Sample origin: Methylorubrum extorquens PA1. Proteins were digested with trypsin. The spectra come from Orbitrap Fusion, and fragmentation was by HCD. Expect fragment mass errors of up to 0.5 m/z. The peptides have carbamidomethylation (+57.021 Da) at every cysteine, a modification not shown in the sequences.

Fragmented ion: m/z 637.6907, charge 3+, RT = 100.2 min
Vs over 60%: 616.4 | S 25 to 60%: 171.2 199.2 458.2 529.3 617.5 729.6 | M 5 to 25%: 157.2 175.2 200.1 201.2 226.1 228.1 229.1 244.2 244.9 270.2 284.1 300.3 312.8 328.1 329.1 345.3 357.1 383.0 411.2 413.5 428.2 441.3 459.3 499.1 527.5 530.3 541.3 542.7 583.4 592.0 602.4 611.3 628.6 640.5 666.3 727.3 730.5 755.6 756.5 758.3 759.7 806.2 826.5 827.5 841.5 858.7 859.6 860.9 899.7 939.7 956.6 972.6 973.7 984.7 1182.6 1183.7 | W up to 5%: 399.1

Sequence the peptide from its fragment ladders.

Converting the precursor at m/z 637.6907 (3+) to neutral mass gives 1910.050 Da.

Series: y; read from: C-terminus; start: water plus a proton (19.018):
y1 175.2: +156.2 = R
y3 345.3: +170.1 = a gap that may be A + V, or G + L/I (this step gives no order)
y4 458.2: +112.9 = L/I
y5 529.3: +71.1 = A
y6 616.4: +87.1 = S
y7 729.6: +113.2 = L/I
y8 858.7: +129.1 = E
y9 972.6: +113.9 = N
End of the y ladder to MH+: 938.5 = unidentified residues

b ladder, read from the N-terminal end, beginning with a proton (1.007):
b2 199.2: +198.2 = a gap that may be P + T, or V + V (this step gives no order)
b3 270.2: +71.0 = A
b4 399.1: +128.9 = E
b6 640.5: +241.4 = a gap that may be K/Q + L/I (this step gives no order)
b7 755.6: +115.1 = D
b8 826.5: +70.9 = A
b9 939.7: +113.2 = L/I
b11 1182.6: +242.9 = a gap that may be D + K/Q, or E + N, or G + W, or R + S (this step gives no order)

So far the sequence reads {198.2}AE{241.4}DALNELSAL{170.1}R, with masses in place of the unread parts. Mass does not tell L from I, so L stands for either.

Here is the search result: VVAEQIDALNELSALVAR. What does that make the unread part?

198.2 = VV (calculated 198.137)
241.4 = QI (calculated 241.143)
170.1 = VA (calculated 170.106)
The whole peptide comes to 1910.047 Da, against 1910.050 measured.

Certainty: 99%
Identified fragments: 616.4 y6; 617.5 y6 13C; 458.2 y4; 529.3 y5; 729.6 y7; 199.2 b2; 171.2 a2; 527.5 b10^2 or b5; 345.3 y3; 730.5 y7 13C; 858.7 y8; 270.2 b3; 229.1 y2-17; 530.3 y5 13C; 175.2 y1; 826.5 b8; 228.1 y2-18; 1182.6 b11; 640.5 b6; 939.7 b9; 859.6 y8 13C; 459.3 y4 13C; 841.5 y8-17; 1183.7 b11 13C; 755.6 b7; 157.2 y1-18; 441.3 y4-17; 592.0 b11^2; 972.6 y9; 399.1 b4